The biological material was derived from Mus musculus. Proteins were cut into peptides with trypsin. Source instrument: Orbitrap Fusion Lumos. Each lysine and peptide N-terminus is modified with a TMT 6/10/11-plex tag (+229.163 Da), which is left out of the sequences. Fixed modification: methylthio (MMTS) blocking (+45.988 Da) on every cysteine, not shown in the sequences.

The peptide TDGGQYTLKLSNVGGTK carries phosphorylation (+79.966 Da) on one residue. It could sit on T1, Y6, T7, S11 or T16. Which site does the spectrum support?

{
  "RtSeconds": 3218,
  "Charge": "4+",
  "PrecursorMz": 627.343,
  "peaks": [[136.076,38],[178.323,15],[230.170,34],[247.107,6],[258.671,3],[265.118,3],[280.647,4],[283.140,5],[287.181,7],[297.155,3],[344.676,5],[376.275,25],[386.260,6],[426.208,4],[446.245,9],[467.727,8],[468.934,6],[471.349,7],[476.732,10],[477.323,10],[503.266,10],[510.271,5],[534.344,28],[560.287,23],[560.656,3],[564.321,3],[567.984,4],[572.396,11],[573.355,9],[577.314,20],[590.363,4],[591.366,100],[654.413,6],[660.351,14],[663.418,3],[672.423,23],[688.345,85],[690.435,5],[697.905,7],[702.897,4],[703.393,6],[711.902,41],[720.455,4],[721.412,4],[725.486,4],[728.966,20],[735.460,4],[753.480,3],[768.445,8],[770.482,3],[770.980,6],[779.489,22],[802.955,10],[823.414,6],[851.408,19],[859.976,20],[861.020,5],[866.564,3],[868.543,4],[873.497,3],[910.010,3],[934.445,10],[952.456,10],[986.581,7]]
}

The fragment evidence, b9++ at 711.902, b10++ at 768.445 and b7+ at 952.456, agrees with S11 but not with T7. The ions b9++ at 711.902, b6+ at 851.408 and b7+ at 952.456 fit S11 and not Y6. There is a fit between y2+ at 477.323, y3+ at 534.344 and y4+ at 591.366 and S11, and none between y2+ at 477.323, y3+ at 534.344 and y4+ at 591.366 and T16. The peptide is TDGGQYTLKLS(ph)NVGGTK; the site is S11.

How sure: confident, 99%
Peak annotations:
m/z 376.275: y1+
m/z 477.323: y2+
m/z 534.344: y3+
m/z 591.366: y4+
m/z 690.435: y5+
m/z 721.412: y9++
m/z 910.010: y12++
m/z 446.245: b2+
m/z 503.266: b3+
m/z 560.287: b4+
m/z 688.345: b5+
m/z 851.408: b6+
m/z 952.456: b7+
m/z 711.902: b9++
m/z 768.445: b10++
m/z 258.671: y3-H2O++
m/z 573.355: y4-H2O+
m/z 287.181: y4-H2O++
m/z 672.423: y5-H2O+
m/z 873.497: y7-H3PO4+
m/z 986.581: y8-H3PO4+
m/z 728.966: y10-H3PO4++
m/z 779.489: y11-H3PO4++
m/z 861.020: y12-H3PO4++
m/z 934.445: b7-H2O+
m/z 702.897: b9-H2O++
m/z 703.393: b9-NH3++
m/z 802.955: b11-H3PO4++
m/z 859.976: b12-H3PO4++
m/z 660.351: a5+
m/z 823.414: a6+
m/z 247.107: YT-H2O internal
m/z 265.118: YT internal
m/z 471.349: LK internal
m/z 572.396: TLK internal
m/z 735.460: YTLK internal
m/z 136.076: imm(Y)
m/z 230.170: tag ion